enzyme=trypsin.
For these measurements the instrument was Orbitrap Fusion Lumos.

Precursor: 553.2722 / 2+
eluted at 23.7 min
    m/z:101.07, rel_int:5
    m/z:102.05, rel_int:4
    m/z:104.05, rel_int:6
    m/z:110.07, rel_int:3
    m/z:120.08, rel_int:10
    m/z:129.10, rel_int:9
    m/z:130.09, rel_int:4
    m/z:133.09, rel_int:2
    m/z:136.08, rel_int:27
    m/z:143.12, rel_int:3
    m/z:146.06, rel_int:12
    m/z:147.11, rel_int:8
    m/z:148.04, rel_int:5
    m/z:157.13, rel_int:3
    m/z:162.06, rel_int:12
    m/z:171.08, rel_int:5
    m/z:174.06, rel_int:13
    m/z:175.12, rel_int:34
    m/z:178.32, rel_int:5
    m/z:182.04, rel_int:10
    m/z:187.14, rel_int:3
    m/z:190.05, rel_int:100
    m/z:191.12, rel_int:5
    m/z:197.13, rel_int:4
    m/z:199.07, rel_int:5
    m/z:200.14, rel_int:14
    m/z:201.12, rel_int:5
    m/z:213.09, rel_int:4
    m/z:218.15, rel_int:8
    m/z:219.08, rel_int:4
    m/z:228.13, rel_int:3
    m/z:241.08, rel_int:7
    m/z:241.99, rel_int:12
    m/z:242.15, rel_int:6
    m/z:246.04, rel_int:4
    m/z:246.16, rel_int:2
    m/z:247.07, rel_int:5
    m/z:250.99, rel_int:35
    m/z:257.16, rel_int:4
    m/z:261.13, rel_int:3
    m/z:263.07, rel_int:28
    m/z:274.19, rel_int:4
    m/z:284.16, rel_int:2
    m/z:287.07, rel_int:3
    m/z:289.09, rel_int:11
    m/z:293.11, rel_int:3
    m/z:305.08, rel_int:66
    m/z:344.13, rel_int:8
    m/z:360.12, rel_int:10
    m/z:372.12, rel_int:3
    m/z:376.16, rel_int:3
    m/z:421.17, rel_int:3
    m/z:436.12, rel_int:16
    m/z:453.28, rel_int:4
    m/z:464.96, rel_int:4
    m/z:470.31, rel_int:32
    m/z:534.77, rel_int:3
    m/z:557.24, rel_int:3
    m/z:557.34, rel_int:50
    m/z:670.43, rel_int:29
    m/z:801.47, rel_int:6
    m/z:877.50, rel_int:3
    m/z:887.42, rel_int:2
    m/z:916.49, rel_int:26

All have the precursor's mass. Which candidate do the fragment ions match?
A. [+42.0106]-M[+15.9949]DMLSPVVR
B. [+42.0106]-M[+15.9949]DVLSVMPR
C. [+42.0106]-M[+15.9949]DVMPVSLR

It's A: [+42.0106]-M[+15.9949]DMLSPVVR. b and y ions matched to peaks: 10 for A, 5 for B and 5 for C.

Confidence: 0.99
Labelled peaks: imm. M = 104.05, a1 = 162.06, y1 = 175.12, b1 = 190.05, internal PV = 197.13, internal LS = 201.12, internal DM-CO = 219.08, b2-CH4SO = 241.08, internal DM = 247.07, y2-NH3 = 257.16, y2 = 274.19, b2 = 305.08, b3-CH4SO = 372.12, b3 = 436.12, y4-NH3 = 453.28, y4 = 470.31, y5 = 557.34, y6 = 670.43, y7 = 801.47, y8 = 916.49